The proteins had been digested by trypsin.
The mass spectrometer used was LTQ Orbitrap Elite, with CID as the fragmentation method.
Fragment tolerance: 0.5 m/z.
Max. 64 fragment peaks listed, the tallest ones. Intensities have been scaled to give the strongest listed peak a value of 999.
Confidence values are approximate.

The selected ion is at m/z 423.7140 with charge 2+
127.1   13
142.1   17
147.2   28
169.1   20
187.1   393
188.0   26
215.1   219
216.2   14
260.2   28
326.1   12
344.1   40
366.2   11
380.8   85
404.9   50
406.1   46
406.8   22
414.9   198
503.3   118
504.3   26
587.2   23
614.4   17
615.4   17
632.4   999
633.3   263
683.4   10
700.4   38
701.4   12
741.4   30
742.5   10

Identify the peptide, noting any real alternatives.
1. DVENELK: very high, 99%

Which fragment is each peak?
147.2 is y1+ | 260.2 is y2+ | 503.3 is y4+ | 632.4 is y5+ | 215.1 is b2+ | 344.1 is b3+ | 587.2 is b5+ | 700.4 is b6+ | 326.1 is b3-H2O+ | 187.1 is a2+ | 414.9 is precursor-H2O++ | 504.3 is y4+ isotope | 633.3 is y5+ isotope | 701.4 is b6+ isotope

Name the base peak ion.
m/z 632.4 represents y5+, namely the last 5 residues (ENELK), charge 1+.

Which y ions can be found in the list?
y1, y2, y4 and y5.

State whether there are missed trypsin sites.
There are none.

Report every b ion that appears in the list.
b2, b3, b5 and b6.